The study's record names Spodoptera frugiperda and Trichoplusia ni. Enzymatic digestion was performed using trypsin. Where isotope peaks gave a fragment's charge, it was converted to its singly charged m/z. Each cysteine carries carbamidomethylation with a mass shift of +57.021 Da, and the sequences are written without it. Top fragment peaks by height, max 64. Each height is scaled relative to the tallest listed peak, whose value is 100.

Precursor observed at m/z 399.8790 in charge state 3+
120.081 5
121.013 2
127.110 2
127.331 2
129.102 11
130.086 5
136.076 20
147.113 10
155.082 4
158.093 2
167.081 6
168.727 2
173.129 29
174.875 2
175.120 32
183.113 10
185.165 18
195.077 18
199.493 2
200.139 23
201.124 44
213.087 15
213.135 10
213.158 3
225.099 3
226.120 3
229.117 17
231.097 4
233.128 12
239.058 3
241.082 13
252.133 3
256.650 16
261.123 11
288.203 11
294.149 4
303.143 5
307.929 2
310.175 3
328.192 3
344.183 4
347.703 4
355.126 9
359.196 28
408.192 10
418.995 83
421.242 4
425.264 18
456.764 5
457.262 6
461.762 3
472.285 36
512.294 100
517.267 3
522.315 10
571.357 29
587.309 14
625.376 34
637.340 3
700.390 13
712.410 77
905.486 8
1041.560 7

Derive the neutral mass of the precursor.
M = (m/z − 1.00728) × 3 = 1196.615 Da.

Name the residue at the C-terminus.
Arginine, R.

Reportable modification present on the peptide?
Modifications to report: none.

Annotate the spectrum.
y4 512.294 | y6 712.410 | y5 625.376 | y1 175.120 | y3 425.264 | y4^2+ 256.650 | b2-H2O 241.082 | y2 288.203 | y3^2+ 213.135 | b3-H2O 355.126 | a2 231.097 | y6-H2O^2+ 347.703 | y8-NH3^2+ 461.762 | y1-NH3 158.093

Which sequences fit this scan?
EENLSLSHLR
Reliability: almost certain

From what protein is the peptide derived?
Myosin-11-like isoform X1 (LOC113501856, A0A7E5WE50, Trichoplusia ni), residues 167 to 176.